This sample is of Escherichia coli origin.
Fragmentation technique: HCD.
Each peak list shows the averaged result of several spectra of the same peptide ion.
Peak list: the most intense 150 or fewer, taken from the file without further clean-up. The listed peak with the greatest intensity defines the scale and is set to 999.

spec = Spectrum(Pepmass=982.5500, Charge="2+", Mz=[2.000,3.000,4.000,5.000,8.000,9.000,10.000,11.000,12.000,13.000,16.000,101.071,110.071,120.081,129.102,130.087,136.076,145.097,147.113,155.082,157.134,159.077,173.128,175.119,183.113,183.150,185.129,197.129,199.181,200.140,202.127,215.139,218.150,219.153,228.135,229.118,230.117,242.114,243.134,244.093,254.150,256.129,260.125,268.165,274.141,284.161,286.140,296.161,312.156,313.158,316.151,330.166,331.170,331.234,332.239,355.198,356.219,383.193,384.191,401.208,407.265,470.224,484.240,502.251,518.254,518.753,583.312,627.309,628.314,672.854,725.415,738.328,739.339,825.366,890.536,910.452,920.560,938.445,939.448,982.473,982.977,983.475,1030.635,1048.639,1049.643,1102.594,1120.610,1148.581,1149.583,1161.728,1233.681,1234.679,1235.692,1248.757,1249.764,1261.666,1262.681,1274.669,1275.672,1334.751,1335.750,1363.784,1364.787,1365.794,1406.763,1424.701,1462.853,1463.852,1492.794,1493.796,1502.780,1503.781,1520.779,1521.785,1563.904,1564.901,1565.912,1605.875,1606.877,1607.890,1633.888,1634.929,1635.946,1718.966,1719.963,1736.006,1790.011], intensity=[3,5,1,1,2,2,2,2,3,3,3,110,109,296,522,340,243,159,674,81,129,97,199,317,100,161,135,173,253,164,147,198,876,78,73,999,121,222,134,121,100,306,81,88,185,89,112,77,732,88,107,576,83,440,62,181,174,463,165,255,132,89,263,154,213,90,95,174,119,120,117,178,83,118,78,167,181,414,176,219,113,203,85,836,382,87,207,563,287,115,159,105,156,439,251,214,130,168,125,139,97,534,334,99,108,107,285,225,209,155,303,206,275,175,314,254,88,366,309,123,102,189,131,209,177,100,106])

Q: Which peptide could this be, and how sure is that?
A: DITATVDSIPLITASILAK and a sodium ion in place of a proton (+21.982 Da), position not fixed by the fragments - 0.99

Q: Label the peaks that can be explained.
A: y1 147.11 | y2 218.15 | y3 331.23 | y13 1363.78 | y14 1462.85 | y15 1563.90 | y16 1634.93 | b2 229.12 | b3 330.17 | b4 401.21 | b5 502.25 | b7 738.33 | b8 825.37 | b9 938.45 | b11 1148.58 | b12 1261.67 | b15 1520.78 | y1-H2O 129.10 | y1-NH3 130.09 | y2-H2O 200.14 | y17-NH3 1718.97 | b3-H2O 312.16 | b4-H2O 383.19 | b5-H2O 484.24 | b6-H2O 583.31 | b15-H2O 1502.78 | a9 910.45 | a12 1233.68 | a15 1492.79 | int. LA-CO 157.13 | int. AS 159.08 | int. LA 185.13 | int. IT-H2O 197.13 | int. IT 215.14 | int. TAS-H2O 242.11 | int. TAT-H2O 256.13 | int. TAS 260.13 | int. TAT 274.14 | y2 iso1 219.15 | b3-H2O iso1 313.16 | b3 iso1 331.17 | y3 iso1 332.24 | b4-H2O iso1 384.19 | b7 iso1 739.34 | b9 iso1 939.45 | b11 iso1 1149.58 | a12 iso1 1234.68 | a12 iso2 1235.69 | b12 iso1 1262.68 | y13 iso1 1364.79 | y13 iso2 1365.79 | y14 iso1 1463.85 | a15 iso1 1493.80 | b15-H2O iso1 1503.78 | b15 iso1 1521.79 | y15 iso1 1564.90 | y15 iso2 1565.91 | y16 iso1 1635.95 | y17-NH3 iso1 1719.96